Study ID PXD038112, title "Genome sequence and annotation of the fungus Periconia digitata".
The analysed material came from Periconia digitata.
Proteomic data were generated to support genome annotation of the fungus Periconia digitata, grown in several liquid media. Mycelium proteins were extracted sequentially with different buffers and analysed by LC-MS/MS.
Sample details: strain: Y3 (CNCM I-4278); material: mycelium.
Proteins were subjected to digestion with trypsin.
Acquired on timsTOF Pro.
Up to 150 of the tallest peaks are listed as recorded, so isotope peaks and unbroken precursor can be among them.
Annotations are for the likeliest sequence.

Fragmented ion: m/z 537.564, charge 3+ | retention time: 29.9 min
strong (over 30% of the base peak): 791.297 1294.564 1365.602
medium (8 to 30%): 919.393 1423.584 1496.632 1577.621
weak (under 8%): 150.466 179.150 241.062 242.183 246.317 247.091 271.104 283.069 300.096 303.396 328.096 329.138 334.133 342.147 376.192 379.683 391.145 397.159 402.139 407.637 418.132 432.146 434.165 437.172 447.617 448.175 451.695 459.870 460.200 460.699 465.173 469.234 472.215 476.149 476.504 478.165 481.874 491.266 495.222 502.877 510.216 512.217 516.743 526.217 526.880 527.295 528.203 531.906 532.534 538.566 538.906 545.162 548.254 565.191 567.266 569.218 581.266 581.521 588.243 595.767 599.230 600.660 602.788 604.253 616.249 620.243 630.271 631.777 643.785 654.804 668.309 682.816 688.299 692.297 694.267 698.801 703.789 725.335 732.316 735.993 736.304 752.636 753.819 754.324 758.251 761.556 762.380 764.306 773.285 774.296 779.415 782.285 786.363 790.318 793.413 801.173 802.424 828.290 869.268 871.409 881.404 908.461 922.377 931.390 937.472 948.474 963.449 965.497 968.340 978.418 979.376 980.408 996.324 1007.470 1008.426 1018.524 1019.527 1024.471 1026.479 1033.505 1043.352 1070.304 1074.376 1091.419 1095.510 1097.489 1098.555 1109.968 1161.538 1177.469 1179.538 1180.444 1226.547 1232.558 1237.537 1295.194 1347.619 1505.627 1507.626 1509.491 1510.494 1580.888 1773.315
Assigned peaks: y11+ = 1365.602 | y10+ = 1294.564 | y6+ = 791.297 | y12+ = 1496.632 | y7+ = 919.393 | y7++ = 460.200 | y9+ = 1179.538 | y8++ = 516.743 | y2+ = 271.104 | y6-H2O+ = 773.285 | y9-H2O++ = 581.266 | b6+ = 692.297 | int. MADF = 465.173 | y7++ M+1 = 460.699 | b3-NH3+ = 300.096 | int. IK = 242.183 | y9-H2O+ = 1161.538 | b4+ = 432.146 | y3+ = 402.139
Candidates, best first:
1. NMADFIKPEYMHN(deam) (99%)
Monoisotopic mass: 1609.6905 Da
Explained intensity: 55%
Backbone bonds with an ion: 9 of 12
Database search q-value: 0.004
Protein match: Cytochrome c oxidase subunit 4, mitochondrial (PDIGIT_LOCUS7793, A0A9W4UHC9)
Taxon: Periconia digitata
Stretches of unproven order: P8-Y10, H12-N13